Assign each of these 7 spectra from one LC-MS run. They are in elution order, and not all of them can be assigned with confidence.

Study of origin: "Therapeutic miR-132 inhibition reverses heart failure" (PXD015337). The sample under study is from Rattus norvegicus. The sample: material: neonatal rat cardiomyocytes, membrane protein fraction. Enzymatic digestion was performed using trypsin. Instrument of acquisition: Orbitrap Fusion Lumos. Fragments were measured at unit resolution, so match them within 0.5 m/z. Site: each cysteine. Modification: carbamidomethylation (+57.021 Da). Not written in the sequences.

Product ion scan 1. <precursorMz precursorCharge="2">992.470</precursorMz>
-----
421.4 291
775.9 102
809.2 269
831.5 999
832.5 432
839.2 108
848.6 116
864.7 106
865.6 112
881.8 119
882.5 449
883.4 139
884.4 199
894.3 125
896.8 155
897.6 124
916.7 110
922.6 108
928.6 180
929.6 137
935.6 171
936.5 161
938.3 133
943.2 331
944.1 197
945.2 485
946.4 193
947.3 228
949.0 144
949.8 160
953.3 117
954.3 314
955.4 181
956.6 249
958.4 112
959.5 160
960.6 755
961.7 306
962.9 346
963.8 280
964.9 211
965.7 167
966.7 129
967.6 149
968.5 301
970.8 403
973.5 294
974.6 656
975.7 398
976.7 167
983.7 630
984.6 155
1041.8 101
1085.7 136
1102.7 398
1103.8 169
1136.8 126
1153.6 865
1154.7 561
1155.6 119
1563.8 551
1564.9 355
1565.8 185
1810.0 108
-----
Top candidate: THESQALDRDHSADVFR
Estimated probability: 90%
Modifications: none
Formula: C82H126N28O30
Explained intensity: 41%
Cleavages seen: 5 of 16
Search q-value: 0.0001
Identified fragments:
-----
421.4 291 y3
775.9 102 n/a
809.2 269 y14 2+
831.5 999 y7
832.5 432 y7 isotope
839.2 108 n/a
848.6 116 n/a
864.7 106 y15-H2O 2+
865.6 112 b8-NH3
881.8 119 n/a
882.5 449 b8
883.4 139 b8 isotope
884.4 199 n/a
894.3 125 n/a
896.8 155 n/a
897.6 124 n/a
916.7 110 n/a
922.6 108 n/a
928.6 180 y8-H2O
929.6 137 y8-H2O isotope
935.6 171 n/a
936.5 161 n/a
938.3 133 n/a
943.2 331 n/a
944.1 197 n/a
945.2 485 n/a
946.4 193 n/a
947.3 228 n/a
949.0 144 n/a
949.8 160 n/a
953.3 117 n/a
954.3 314 n/a
955.4 181 n/a
956.6 249 n/a
958.4 112 n/a
959.5 160 n/a
960.6 755 n/a
961.7 306 n/a
962.9 346 n/a
963.8 280 n/a
964.9 211 n/a
965.7 167 n/a
966.7 129 n/a
967.6 149 n/a
968.5 301 n/a
970.8 403 n/a
973.5 294 n/a
974.6 656 n/a
975.7 398 n/a
976.7 167 n/a
983.7 630 precursor-H2O 2+
984.6 155 n/a
1041.8 101 n/a
1085.7 136 y9-NH3
1102.7 398 y9
1103.8 169 y9 isotope
1136.8 126 n/a
1153.6 865 b10
1154.7 561 b10 isotope
1155.6 119 n/a
1563.8 551 b14
1564.9 355 b14 isotope
1565.8 185 n/a
1810.0 108 b16
-----

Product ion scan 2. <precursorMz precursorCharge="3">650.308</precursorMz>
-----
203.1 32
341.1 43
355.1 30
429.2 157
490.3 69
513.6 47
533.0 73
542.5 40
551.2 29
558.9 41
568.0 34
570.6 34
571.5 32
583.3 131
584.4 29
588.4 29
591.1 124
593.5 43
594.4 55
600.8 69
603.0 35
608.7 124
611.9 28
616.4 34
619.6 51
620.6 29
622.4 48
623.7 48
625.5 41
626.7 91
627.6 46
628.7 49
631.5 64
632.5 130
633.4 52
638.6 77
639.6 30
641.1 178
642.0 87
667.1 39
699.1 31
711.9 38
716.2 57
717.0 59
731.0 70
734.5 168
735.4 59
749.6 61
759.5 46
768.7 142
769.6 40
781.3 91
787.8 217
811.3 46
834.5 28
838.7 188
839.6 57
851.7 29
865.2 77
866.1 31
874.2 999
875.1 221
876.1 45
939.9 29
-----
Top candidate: AMADEVNEKQVYDAHTK
Estimated probability: 99%
Modifications: none
Formula: C82H129N23O30S
Explained intensity: 36%
Cleavages seen: 5 of 16
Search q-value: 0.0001
Identified fragments:
-----
203.1 32 b2
341.1 43 n/a
355.1 30 n/a
429.2 157 n/a
490.3 69 n/a
513.6 47 n/a
533.0 73 n/a
542.5 40 n/a
551.2 29 n/a
558.9 41 n/a
568.0 34 n/a
570.6 34 n/a
571.5 32 n/a
583.3 131 y15 3+
584.4 29 n/a
588.4 29 n/a
591.1 124 n/a
593.5 43 n/a
594.4 55 n/a
600.8 69 n/a
603.0 35 n/a
608.7 124 b11 2+
611.9 28 n/a
616.4 34 n/a
619.6 51 n/a
620.6 29 n/a
622.4 48 n/a
623.7 48 n/a
625.5 41 n/a
626.7 91 y16 3+
627.6 46 n/a
628.7 49 n/a
631.5 64 n/a
632.5 130 n/a
633.4 52 n/a
638.6 77 n/a
639.6 30 n/a
641.1 178 n/a
642.0 87 n/a
667.1 39 n/a
699.1 31 n/a
711.9 38 n/a
716.2 57 n/a
717.0 59 n/a
731.0 70 n/a
734.5 168 y6
735.4 59 y6 isotope
749.6 61 n/a
759.5 46 n/a
768.7 142 n/a
769.6 40 n/a
781.3 91 y13 2+
787.8 217 n/a
811.3 46 n/a
834.5 28 n/a
838.7 188 y14 2+
839.6 57 n/a
851.7 29 n/a
865.2 77 n/a
866.1 31 n/a
874.2 999 y15 2+
875.1 221 n/a
876.1 45 n/a
939.9 29 n/a
-----

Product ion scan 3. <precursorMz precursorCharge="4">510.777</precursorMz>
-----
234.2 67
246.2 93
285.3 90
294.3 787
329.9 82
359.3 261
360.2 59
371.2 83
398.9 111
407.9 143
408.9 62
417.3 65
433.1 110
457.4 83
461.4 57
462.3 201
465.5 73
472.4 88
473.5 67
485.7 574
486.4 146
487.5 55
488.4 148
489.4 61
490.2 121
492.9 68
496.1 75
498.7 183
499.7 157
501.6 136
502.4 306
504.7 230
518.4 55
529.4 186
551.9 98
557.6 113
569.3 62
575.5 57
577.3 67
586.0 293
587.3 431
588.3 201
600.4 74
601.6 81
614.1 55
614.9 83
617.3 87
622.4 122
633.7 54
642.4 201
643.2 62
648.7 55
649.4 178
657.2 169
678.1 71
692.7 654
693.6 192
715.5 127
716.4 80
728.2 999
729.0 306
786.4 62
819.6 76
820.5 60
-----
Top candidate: FRSPAVRPMPSVNLSEPR
Estimated probability: 65%
Alternatives: other 35%
Identified fragments:
-----
234.2 67 n/a
246.2 93 n/a
285.3 90 n/a
294.3 787 n/a
329.9 82 b6 2+
359.3 261 n/a
360.2 59 n/a
371.2 83 n/a
398.9 111 n/a
407.9 143 b7 2+ or y7 2+
408.9 62 n/a
417.3 65 n/a
433.1 110 n/a
457.4 83 n/a
461.4 57 n/a
462.3 201 n/a
465.5 73 n/a
472.4 88 n/a
473.5 67 n/a
485.7 574 n/a
486.4 146 n/a
487.5 55 n/a
488.4 148 y4 or b4
489.4 61 n/a
490.2 121 n/a
492.9 68 n/a
496.1 75 n/a
498.7 183 n/a
499.7 157 n/a
501.6 136 n/a
502.4 306 n/a
504.7 230 n/a
518.4 55 n/a
529.4 186 n/a
551.9 98 n/a
557.6 113 n/a
569.3 62 n/a
575.5 57 n/a
577.3 67 n/a
586.0 293 n/a
587.3 431 n/a
588.3 201 n/a
600.4 74 n/a
601.6 81 y5
614.1 55 n/a
614.9 83 n/a
617.3 87 n/a
622.4 122 n/a
633.7 54 n/a
642.4 201 n/a
643.2 62 n/a
648.7 55 n/a
649.4 178 n/a
657.2 169 n/a
678.1 71 n/a
692.7 654 n/a
693.6 192 n/a
715.5 127 y6
716.4 80 n/a
728.2 999 n/a
729.0 306 n/a
786.4 62 n/a
819.6 76 n/a
820.5 60 n/a
-----

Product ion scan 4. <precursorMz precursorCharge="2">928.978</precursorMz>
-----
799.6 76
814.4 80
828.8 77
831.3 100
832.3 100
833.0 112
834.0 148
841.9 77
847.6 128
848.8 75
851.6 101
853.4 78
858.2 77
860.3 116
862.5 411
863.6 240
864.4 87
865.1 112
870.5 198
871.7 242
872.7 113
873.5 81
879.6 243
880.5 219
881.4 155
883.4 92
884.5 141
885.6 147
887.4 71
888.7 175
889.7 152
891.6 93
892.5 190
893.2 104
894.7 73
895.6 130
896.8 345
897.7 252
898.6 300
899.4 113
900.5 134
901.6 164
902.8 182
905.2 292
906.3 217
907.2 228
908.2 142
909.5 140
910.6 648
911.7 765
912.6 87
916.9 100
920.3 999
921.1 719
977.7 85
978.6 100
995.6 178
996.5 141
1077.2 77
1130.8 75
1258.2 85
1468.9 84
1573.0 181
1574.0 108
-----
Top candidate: QRPASLVQDTTSAETPR
Estimated probability: 90%
Modifications: none
Formula: C76H129N25O29
Explained intensity: 22%
Cleavages seen: 3 of 16
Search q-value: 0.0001
Source protein: Heme oxygenase 1 (Hmox1, P06762)
Identified fragments:
-----
799.6 76 n/a
814.4 80 n/a
828.8 77 n/a
831.3 100 n/a
832.3 100 n/a
833.0 112 n/a
834.0 148 n/a
841.9 77 n/a
847.6 128 n/a
848.8 75 n/a
851.6 101 n/a
853.4 78 n/a
858.2 77 n/a
860.3 116 n/a
862.5 411 y8
863.6 240 y8 isotope
864.4 87 n/a
865.1 112 y16 2+
870.5 198 n/a
871.7 242 n/a
872.7 113 n/a
873.5 81 n/a
879.6 243 n/a
880.5 219 n/a
881.4 155 n/a
883.4 92 n/a
884.5 141 n/a
885.6 147 n/a
887.4 71 n/a
888.7 175 n/a
889.7 152 n/a
891.6 93 n/a
892.5 190 n/a
893.2 104 n/a
894.7 73 n/a
895.6 130 n/a
896.8 345 n/a
897.7 252 n/a
898.6 300 n/a
899.4 113 n/a
900.5 134 n/a
901.6 164 n/a
902.8 182 n/a
905.2 292 n/a
906.3 217 n/a
907.2 228 n/a
908.2 142 n/a
909.5 140 n/a
910.6 648 n/a
911.7 765 n/a
912.6 87 n/a
916.9 100 n/a
920.3 999 precursor-H2O 2+
921.1 719 n/a
977.7 85 y9 or b9-H2O
978.6 100 b9-NH3
995.6 178 b9
996.5 141 b9 isotope
1077.2 77 n/a
1130.8 75 n/a
1258.2 85 n/a
1468.9 84 n/a
1573.0 181 y15
1574.0 108 y15 isotope
-----

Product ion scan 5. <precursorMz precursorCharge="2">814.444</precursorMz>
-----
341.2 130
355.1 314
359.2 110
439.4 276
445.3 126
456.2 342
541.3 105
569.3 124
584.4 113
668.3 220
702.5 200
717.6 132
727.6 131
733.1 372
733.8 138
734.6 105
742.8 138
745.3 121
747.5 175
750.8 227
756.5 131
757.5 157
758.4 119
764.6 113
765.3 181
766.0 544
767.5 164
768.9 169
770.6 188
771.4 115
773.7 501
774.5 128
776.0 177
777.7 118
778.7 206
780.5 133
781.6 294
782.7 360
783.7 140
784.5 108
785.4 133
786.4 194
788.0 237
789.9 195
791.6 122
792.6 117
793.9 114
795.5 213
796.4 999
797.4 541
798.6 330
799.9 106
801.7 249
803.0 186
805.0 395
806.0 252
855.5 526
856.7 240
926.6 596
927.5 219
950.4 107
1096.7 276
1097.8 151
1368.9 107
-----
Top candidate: KFQQGIAPSGPAGELK
Estimated probability: 90%
Modifications: none
Formula: C73H118N20O22
Explained intensity: 24%
Cleavages seen: 4 of 15
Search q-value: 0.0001
Source protein: Nucleobindin-2 (Nucb2, Q9JI85)
Identified fragments:
-----
341.2 130 n/a
355.1 314 n/a
359.2 110 n/a
439.4 276 n/a
445.3 126 n/a
456.2 342 n/a
541.3 105 n/a
569.3 124 n/a
584.4 113 n/a
668.3 220 n/a
702.5 200 b6
717.6 132 n/a
727.6 131 n/a
733.1 372 n/a
733.8 138 n/a
734.6 105 n/a
742.8 138 n/a
745.3 121 n/a
747.5 175 n/a
750.8 227 n/a
756.5 131 b7-NH3
757.5 157 n/a
758.4 119 n/a
764.6 113 n/a
765.3 181 n/a
766.0 544 n/a
767.5 164 n/a
768.9 169 n/a
770.6 188 n/a
771.4 115 n/a
773.7 501 b7
774.5 128 b7 isotope
776.0 177 n/a
777.7 118 n/a
778.7 206 n/a
780.5 133 n/a
781.6 294 n/a
782.7 360 n/a
783.7 140 n/a
784.5 108 n/a
785.4 133 n/a
786.4 194 n/a
788.0 237 n/a
789.9 195 n/a
791.6 122 n/a
792.6 117 n/a
793.9 114 n/a
795.5 213 n/a
796.4 999 n/a
797.4 541 n/a
798.6 330 n/a
799.9 106 n/a
801.7 249 n/a
803.0 186 n/a
805.0 395 precursor-H2O 2+
806.0 252 n/a
855.5 526 y9
856.7 240 y9 isotope
926.6 596 y10
927.5 219 y10 isotope
950.4 107 n/a
1096.7 276 y12
1097.8 151 y12 isotope
1368.9 107 b14
-----

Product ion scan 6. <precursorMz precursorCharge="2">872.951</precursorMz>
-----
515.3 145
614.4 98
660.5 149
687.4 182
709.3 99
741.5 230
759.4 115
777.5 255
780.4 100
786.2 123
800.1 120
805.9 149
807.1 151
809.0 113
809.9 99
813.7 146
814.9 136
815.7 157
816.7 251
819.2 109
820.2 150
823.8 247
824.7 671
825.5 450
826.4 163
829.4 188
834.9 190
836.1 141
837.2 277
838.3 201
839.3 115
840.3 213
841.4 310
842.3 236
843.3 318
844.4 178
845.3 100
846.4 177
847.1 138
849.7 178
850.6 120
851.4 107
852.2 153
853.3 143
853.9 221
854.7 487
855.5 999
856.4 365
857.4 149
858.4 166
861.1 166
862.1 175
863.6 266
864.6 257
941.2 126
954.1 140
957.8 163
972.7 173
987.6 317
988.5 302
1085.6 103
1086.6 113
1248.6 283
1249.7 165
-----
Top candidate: GKIVVYNQPYTDYGK
Estimated probability: 90%
Modifications: none
Formula: C81H121N19O24
Explained intensity: 10%
Cleavages seen: 4 of 14
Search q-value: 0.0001
Identified fragments:
-----
515.3 145 n/a
614.4 98 n/a
660.5 149 b6
687.4 182 n/a
709.3 99 n/a
741.5 230 n/a
759.4 115 n/a
777.5 255 n/a
780.4 100 y13 2+
786.2 123 n/a
800.1 120 n/a
805.9 149 n/a
807.1 151 n/a
809.0 113 n/a
809.9 99 n/a
813.7 146 n/a
814.9 136 n/a
815.7 157 n/a
816.7 251 n/a
819.2 109 n/a
820.2 150 n/a
823.8 247 n/a
824.7 671 n/a
825.5 450 n/a
826.4 163 n/a
829.4 188 n/a
834.9 190 n/a
836.1 141 n/a
837.2 277 n/a
838.3 201 n/a
839.3 115 n/a
840.3 213 n/a
841.4 310 n/a
842.3 236 n/a
843.3 318 y7
844.4 178 y7 isotope
845.3 100 n/a
846.4 177 n/a
847.1 138 n/a
849.7 178 n/a
850.6 120 n/a
851.4 107 n/a
852.2 153 n/a
853.3 143 n/a
853.9 221 n/a
854.7 487 n/a
855.5 999 n/a
856.4 365 n/a
857.4 149 n/a
858.4 166 n/a
861.1 166 n/a
862.1 175 n/a
863.6 266 n/a
864.6 257 n/a
941.2 126 n/a
954.1 140 n/a
957.8 163 n/a
972.7 173 n/a
987.6 317 n/a
988.5 302 n/a
1085.6 103 y9
1086.6 113 n/a
1248.6 283 y10
1249.7 165 y10 isotope
-----

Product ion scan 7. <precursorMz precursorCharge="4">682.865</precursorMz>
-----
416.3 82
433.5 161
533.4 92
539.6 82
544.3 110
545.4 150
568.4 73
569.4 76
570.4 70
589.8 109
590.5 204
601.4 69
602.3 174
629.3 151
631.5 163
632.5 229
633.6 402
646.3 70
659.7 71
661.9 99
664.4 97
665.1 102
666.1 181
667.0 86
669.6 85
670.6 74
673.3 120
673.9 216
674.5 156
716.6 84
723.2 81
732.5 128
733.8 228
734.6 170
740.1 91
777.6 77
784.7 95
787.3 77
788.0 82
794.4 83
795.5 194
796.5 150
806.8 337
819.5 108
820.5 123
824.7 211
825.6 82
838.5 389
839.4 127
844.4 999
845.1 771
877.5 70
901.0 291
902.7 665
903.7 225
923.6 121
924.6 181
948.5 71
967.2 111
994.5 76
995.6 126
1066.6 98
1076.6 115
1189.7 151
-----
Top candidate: VVLSLQHTPDATSNSTPDPQRVPLR
Estimated probability: 99%
Modifications: none
Formula: C117H194N36O39
Explained intensity: 20%
Cleavages seen: 5 of 24
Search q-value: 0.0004
Source protein: Nuclear pore complex protein Nup98-Nup96 (Nup98, P49793)
Identified fragments:
-----
416.3 82 n/a
433.5 161 y7 2+
533.4 92 n/a
539.6 82 n/a
544.3 110 n/a
545.4 150 n/a
568.4 73 n/a
569.4 76 n/a
570.4 70 n/a
589.8 109 n/a
590.5 204 n/a
601.4 69 n/a
602.3 174 n/a
629.3 151 n/a
631.5 163 n/a
632.5 229 n/a
633.6 402 y11 2+
646.3 70 n/a
659.7 71 n/a
661.9 99 n/a
664.4 97 n/a
665.1 102 n/a
666.1 181 n/a
667.0 86 n/a
669.6 85 n/a
670.6 74 n/a
673.3 120 n/a
673.9 216 n/a
674.5 156 n/a
716.6 84 n/a
723.2 81 n/a
732.5 128 b14 2+
733.8 228 n/a
734.6 170 n/a
740.1 91 n/a
777.6 77 n/a
784.7 95 y14 2+
787.3 77 n/a
788.0 82 n/a
794.4 83 n/a
795.5 194 n/a
796.5 150 n/a
806.8 337 y22 3+
819.5 108 n/a
820.5 123 n/a
824.7 211 n/a
825.6 82 n/a
838.5 389 n/a
839.4 127 n/a
844.4 999 y23 3+
845.1 771 n/a
877.5 70 n/a
901.0 291 n/a
902.7 665 n/a
903.7 225 n/a
923.6 121 n/a
924.6 181 n/a
948.5 71 n/a
967.2 111 n/a
994.5 76 n/a
995.6 126 n/a
1066.6 98 n/a
1076.6 115 n/a
1189.7 151 n/a
-----